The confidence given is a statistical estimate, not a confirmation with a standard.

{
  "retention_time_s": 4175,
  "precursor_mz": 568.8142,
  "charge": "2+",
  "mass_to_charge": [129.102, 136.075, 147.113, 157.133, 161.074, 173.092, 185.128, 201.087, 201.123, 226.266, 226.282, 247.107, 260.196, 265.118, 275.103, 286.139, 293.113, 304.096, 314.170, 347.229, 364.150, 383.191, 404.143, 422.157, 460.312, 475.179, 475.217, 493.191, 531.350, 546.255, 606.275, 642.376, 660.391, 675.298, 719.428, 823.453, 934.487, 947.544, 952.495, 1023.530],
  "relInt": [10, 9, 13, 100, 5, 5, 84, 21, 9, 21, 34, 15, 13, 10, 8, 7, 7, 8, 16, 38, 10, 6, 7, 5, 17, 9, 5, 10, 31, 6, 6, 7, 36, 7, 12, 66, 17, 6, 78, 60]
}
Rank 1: LAEYEALSLK
Conf.: near certain, 99%
Other candidates: nothing close
Modified residues: none | Chemical formula: C52H85N11O17 | Monoisotopic mass: 1135.6125 Da | Precursor mass error: +1.2 ppm | Share of listed intensity explained: 83% | Bond coverage: 9 of 9 | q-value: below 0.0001 | Protein match: ABC transporter domain-containing protein (CHLRE_07g335400v5, A8JCJ9) | Organism: Chlamydomonas reinhardtii | Residues the ladder does not order: none
Annotation:
129.102,y1-H2O
136.075,immonium Y
147.113,y1
157.133,a2
173.092,internal-AE-CO
185.128,b2
201.087,internal-AE
201.123,internal-LS
260.196,y2
265.118,internal-EY-CO
275.103,internal-EY-H2O
293.113,internal-EY
314.170,b3
347.229,y3
364.150,internal-AEY
404.143,internal-EYE-H2O
422.157,internal-EYE
460.312,y4
493.191,internal-AEYE
531.350,y5
606.275,b5
642.376,y6-H2O
660.391,y6
823.453,y7
934.487,y8-H2O
952.495,y8
1023.530,y9

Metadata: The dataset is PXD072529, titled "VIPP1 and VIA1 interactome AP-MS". Organisms in this study: Synechocystis sp. PCC 6803 and Chlamydomonas reinhardtii. The study identifies interaction partners of the chloroplast protein VIA1 and the thylakoid remodelling factor VIPP1, using FLAG and anti-VIPP1 co-immunoprecipitation with mass spectrometry in Chlamydomonas reinhardtii under standard and high light, in wild type and via1 backgrounds, with bead-only or untagged controls. A FLAG IP of a tagged VIA1 ortholog in Synechocystis sp. PCC 6803 tests conservation. Digitonin lysis, anti-VIPP1 (Protein A Dynabeads) or anti-FLAG M2 immunoprecipitation, SDS-PAGE, in-gel reduction, alkylation and trypsin digestion; nano-LC C18 with Orbitrap Exploris 480 FAIMS DDA or Orbitrap Astral DIA. Sample conditions: extract: co-immunoprecipitation eluate, in-gel trypsin digest. Cleavage enzyme: trypsin. Which fragmentation method? HCD.